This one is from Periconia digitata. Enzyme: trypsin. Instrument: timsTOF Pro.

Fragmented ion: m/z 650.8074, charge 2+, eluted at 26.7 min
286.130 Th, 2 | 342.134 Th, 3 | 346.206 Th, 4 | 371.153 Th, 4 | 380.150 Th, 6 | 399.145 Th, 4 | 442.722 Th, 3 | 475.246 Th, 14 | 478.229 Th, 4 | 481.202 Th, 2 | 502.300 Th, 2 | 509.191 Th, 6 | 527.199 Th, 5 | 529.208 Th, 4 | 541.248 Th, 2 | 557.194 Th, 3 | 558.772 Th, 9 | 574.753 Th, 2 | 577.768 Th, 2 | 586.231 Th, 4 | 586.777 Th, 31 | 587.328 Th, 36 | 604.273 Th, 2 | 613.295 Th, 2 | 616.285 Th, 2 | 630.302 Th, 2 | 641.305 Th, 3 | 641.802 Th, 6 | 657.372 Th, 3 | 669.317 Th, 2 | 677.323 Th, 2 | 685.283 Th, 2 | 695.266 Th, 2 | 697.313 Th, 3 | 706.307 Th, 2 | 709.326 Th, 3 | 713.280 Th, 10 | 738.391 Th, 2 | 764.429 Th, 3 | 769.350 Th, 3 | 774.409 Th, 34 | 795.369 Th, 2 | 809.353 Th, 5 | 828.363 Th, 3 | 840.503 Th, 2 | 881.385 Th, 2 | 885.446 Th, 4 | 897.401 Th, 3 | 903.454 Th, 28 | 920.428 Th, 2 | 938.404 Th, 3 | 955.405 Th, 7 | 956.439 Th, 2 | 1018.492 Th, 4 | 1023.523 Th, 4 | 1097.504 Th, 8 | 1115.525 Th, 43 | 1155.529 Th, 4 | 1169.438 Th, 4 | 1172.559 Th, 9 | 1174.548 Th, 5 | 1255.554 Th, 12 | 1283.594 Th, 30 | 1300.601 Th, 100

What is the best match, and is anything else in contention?
GAGPDEWLEQAK (prob. 0.99)

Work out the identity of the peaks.
346.206 (y3), 380.150 (b5-18), 399.145 (int. GPDE), 475.246 (y4), 509.191 (b6-18), 527.199 (b6), 577.768 (y10-18^2), 586.777 (y10^2), 613.295 (y11-18^2), 641.802 (prec-18^2), 695.266 (b7-18), 713.280 (b7), 774.409 (y6), 885.446 (y7-18), 903.454 (y7), 955.405 (b9), 1097.504 (y9-18), 1115.525 (y9), 1155.529 (y10-17), 1172.559 (y10), 1300.601 (prec)